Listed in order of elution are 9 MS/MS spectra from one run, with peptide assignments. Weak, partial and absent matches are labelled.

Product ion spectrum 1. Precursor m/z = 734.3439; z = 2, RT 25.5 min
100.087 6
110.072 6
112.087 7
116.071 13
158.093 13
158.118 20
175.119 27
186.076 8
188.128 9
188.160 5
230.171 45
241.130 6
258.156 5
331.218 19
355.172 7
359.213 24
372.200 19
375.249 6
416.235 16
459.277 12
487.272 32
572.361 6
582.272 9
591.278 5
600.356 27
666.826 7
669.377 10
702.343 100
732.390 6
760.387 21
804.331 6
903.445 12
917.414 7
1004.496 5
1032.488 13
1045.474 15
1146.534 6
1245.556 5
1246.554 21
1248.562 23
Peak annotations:
ion	m/z
prec-CH4SO++	702.343
cleaved tag	230.171
b3	487.272
b4	600.356
y1	175.119
b1	359.213
b5	760.387
y3-CH4SO	372.200
a1	331.218
b2	416.235
y9-CH4SO	1045.474
y1-NH3	158.093
b7	1032.488
a3	459.277
b6	903.445
immonium R-NH3	112.087
y7-CH4SO	917.414
y6-CH4SO	804.331
a5	732.390
a4	572.361
b8	1146.534
a7	1004.496
y2-CH4SO	258.156
Best hit: (tmt)-EGALC(cam)E(me)ENM(ox)R (prob. 85%); else (tmt)-EGALC(cam)EE(me)NM(ox)R (prob. 5%)
Molecular formula: C55[13C]4H99N16[15N]O22S2; Cleavages seen: 9 of 9; Taxon: Mus musculus

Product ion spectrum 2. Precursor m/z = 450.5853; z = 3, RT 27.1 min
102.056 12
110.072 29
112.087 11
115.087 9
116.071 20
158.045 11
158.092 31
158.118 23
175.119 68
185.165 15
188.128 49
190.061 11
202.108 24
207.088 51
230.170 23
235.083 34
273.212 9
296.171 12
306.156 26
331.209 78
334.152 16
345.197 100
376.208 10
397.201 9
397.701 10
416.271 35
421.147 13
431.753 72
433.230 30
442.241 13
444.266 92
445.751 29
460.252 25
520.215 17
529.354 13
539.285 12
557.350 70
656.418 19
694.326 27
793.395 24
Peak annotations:
ion	m/z
b1	345.197
b2	444.266
y3	331.209
b3	557.350
y1	175.119
int(D(-h2o)H-CO)	207.088
a2	416.271
int(D(-h2o)H)	235.083
y1-NH3	158.092
immonium H	110.072
b6++	445.751
y6	694.326
y4	460.252
y7	793.395
cleaved tag	230.170
b4	656.418
int(VD(-h2o)H)	334.152
int(D(-h2o)HEG)	421.147
a3	529.354
y4-H2O	442.241
immonium E	102.056
immonium R-NH3	112.087
y7++	397.201
Best hit: (tmt)-DVLVD(-h2o)HEGVR (prob. 85%)
Molecular formula: C56[13C]4H97N16[15N]O18; Cleavages seen: 7 of 9; Taxon: Mus musculus

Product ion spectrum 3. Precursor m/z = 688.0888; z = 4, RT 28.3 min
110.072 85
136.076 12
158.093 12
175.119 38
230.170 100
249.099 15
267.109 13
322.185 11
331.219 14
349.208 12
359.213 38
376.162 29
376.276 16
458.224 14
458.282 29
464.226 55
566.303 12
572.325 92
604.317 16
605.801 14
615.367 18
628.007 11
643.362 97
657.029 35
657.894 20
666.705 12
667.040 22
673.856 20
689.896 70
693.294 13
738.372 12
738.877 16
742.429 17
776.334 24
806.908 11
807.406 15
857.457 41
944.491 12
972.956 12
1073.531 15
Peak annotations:
ion	m/z
cleaved tag	230.170
b4	643.362
b3	572.325
immonium H	110.072
y3	464.226
b6	857.457
y1	175.119
b1	359.213
y2-NH3	376.162
b2	458.282
y6-CH4SO	776.334
a4	615.367
b5	742.429
b12+++	604.317
int(EH-H2O)	249.099
b8	1073.531
a1	331.219
b9++	605.801
y5	693.294
int(EH)	267.109
b7	944.491
b11+++	566.303
y1-NH3	158.093
Best hit: (tmt)-EVNAVDSEHEK(tmt)NVM(ox)NDAW(diox)R (prob. 90%)
Molecular formula: C109[13C]8H183N31[15N]2O41S; Cleavages seen: 14 of 18; Taxon: Mus musculus

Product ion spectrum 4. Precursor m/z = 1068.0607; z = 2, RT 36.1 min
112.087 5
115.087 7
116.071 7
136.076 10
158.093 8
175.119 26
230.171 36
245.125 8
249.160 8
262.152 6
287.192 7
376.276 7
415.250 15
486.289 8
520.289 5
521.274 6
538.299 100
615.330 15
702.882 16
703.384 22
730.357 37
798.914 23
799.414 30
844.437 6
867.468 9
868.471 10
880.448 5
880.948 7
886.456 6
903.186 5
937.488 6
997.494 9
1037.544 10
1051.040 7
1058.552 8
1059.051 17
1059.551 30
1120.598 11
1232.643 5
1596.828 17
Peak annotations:
ion	m/z
y4	538.299
b5	730.357
cleaved tag	230.171
b13++ M+1	799.414
prec-NH3++ M+1	1059.551
y1	175.119
b13++	798.914
y12++ M+1	703.384
b13	1596.828
prec-NH3++	1059.051
y12++	702.882
b2	415.250
b4	615.330
y10	1120.598
immonium Y	136.076
b7-NH3	997.494
prec-H2O++	1058.552
y2-NH3	245.125
y1-NH3	158.093
b3	486.289
b1	287.192
b14++ M+1	880.948
y2	262.152
b6	886.456
y4-NH3	521.274
immonium R-NH3	112.087
b14++	880.448
y4-H2O	520.289
Best hit: (tmt)-GQAEDRQPVTVADYISR at M+1 (prob. 99%)
Molecular formula: C88[13C]4H149N26[15N]O31; Cleavages seen: 11 of 16; Taxon: Mus musculus

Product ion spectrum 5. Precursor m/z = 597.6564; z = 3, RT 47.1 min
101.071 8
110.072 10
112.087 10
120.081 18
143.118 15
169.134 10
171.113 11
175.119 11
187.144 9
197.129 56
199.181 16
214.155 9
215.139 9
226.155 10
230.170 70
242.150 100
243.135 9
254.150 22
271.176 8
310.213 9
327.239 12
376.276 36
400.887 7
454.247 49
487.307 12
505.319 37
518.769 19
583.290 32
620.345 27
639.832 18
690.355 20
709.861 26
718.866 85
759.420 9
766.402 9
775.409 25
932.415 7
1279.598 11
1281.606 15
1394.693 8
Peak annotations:
ion	m/z
b3	242.150
y10++	718.866
cleaved tag	230.170
int(TL-H2O)	197.129
y5++	454.247
y2	505.319
y1	376.276
y7++	583.290
y3	620.345
y10-H2O++	709.861
y11++	775.409
y9++	690.355
y6++	518.769
y8++	639.832
int(GL-CO)	143.118
y2-H2O	487.307
int(GL)	171.113
immonium R-NH3	112.087
y4-NH3	759.420
int(TL)	215.139
y11-H2O++	766.402
int(TL-CO)	187.144
int(LE)	243.135
a3	214.155
a2	101.071
Best hit: AGLLGTLEEMRDEK(tmt) (prob. 99%)
Molecular formula: C73[13C]4H132N19[15N]O26S; Cleavages seen: 10 of 13; Taxon: Mus musculus

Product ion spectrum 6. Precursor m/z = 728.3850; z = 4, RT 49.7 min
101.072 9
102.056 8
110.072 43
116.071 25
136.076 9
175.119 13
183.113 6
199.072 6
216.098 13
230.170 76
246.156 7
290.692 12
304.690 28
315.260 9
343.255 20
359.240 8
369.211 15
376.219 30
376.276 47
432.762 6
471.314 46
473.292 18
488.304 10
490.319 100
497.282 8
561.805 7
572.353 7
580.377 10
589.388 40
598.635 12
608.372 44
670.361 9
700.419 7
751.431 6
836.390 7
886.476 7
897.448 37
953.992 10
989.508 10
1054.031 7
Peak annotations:
ion	m/z
y2	490.319
cleaved tag	230.170
y1	376.276
b2	471.314
b3	608.372
immonium H	110.072
y3	589.388
b13++	897.448
b4++	376.219
b3++	304.690
b1	343.255
y2-NH3	473.292
int(SQ)	216.098
b13+++	598.635
a3	580.377
b14++	953.992
b15++	989.508
a1	315.260
immonium Q	101.072
b6++	497.282
immonium E	102.056
b7++	561.805
y4-NH3	700.419
b16++	1054.031
b5++	432.762
b4	751.431
Best hit: (tmt)-IQHE(me)LEEAEERADIAESQVNK(tmt) (prob. 45%); else (tmt)-LQHE(me)LEEAEERADIAESQVNK(tmt) (prob. 45%)

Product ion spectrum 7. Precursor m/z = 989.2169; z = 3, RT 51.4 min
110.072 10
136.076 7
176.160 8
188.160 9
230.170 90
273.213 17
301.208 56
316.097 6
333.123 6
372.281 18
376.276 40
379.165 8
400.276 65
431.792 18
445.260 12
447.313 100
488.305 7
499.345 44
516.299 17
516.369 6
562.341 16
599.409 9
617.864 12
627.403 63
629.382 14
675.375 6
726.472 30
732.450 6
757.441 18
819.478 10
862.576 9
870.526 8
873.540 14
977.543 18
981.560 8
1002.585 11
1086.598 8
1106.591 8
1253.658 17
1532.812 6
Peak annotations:
ion	m/z
cleaved tag	230.170
y1	376.276
b5	757.441
y3++	431.792
b3	516.299
b4	629.382
y6++	617.864
b2	445.260
y3	862.576
b8	1086.598
b6	870.526
immonium Y	136.076
a3	488.305
y7++	675.375
Best hit: (tmt)-TNALQISEPLYRDAWDK(tmt)EK(tmt) at M+1 (prob. 99%)
Molecular formula: C125[13C]12H217N30[15N]3O39; Cleavages seen: 10 of 18; Taxon: Mus musculus

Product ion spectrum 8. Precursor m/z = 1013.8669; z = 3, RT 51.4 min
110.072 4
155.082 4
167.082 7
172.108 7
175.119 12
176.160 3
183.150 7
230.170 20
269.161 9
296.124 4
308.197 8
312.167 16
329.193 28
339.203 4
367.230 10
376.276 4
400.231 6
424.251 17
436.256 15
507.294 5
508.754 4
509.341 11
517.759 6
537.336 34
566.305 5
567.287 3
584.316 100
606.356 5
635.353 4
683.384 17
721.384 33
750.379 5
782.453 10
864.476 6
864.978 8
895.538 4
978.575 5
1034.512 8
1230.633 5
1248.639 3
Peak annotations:
ion	m/z
y6	584.316
b3	537.336
b5	721.384
y3	329.193
cleaved tag	230.170
b2	424.251
y7	683.384
y3-NH3	312.167
int(PPIQ)	436.256
y1	175.119
a3	509.341
y8	782.453
b1	367.230
b8	1034.512
int(PPI)	308.197
y4	400.231
b8++	517.759
y10-CH4SO	978.575
b10-H2O	1230.633
y6-H2O	566.305
b4-H2O	606.356
int(PPIQA)	507.294
immonium H	110.072
int(PPIQAQ)	635.353
int(PIQ)	339.203
int(PG)	155.082
y9	895.538
b8-H2O++	508.754
y6-NH3	567.287
b10	1248.639
Best hit: (tmt)-HGLSD(-h2o)PSEITPPIQAQDM(ox)IVVPSAPGR (prob. 60%); else (tmt)-HGLS(-h2o)DPSEITPPIQAQDM(ox)IVVPSAPGR (prob. 15%)

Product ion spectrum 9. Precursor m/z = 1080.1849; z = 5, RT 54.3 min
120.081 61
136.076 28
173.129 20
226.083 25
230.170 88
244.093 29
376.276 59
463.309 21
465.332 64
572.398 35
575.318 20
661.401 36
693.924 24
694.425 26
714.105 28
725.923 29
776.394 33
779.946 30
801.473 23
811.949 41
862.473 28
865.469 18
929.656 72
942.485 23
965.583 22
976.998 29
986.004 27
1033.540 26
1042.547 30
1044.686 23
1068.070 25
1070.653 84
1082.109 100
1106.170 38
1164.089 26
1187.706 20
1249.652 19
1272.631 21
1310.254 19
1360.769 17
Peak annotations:
ion	m/z
cleaved tag	230.170
y13++	1070.653
y4	929.656
y4++	465.332
immonium F	120.081
y1	376.276
b10++	811.949
y14++	1106.170
b7++	661.401
y3	572.398
b14++	1042.547
b8++	725.923
b13-H2O++	976.998
int(NE)	244.093
immonium Y	136.076
b11++	862.473
y13+++	714.105
b13++	986.004
b16++	1164.089
b14-H2O++	1033.540
int(NE-H2O)	226.083
b12++	942.485
b5-CH4SO	801.473
y5	1044.686
y11++	965.583
b18-NH3++	1272.631
y15++	1187.706
y18++	1310.254
b5	865.469
y19++	1360.769
Best hit: (tmt)-M(ox)FILDK(tmt)VEGDTC(cam)SLNEFSITGSTYAPIGEVQK(tmt)DDK(tmt)PVK(tmt) at M+3 (prob. 95%)
Molecular formula: C226[13C]20H395N50[15N]5O74S2; Cleavages seen: 19 of 37; Taxon: Mus musculus

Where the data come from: Origin (species): Mus musculus. Experimental condition: strain: C57BL/6 background; material: tibialis anterior muscle; health: mixed: healthy and Duchenne muscular dystrophy models; multiplexed genotypes: wild type, mdx, mdx52 (3 mice each); fraction: IEF fraction 45. Digestion was done with trypsin. The peptide ions were fragmented by HCD; the mass spectrometer was Q Exactive.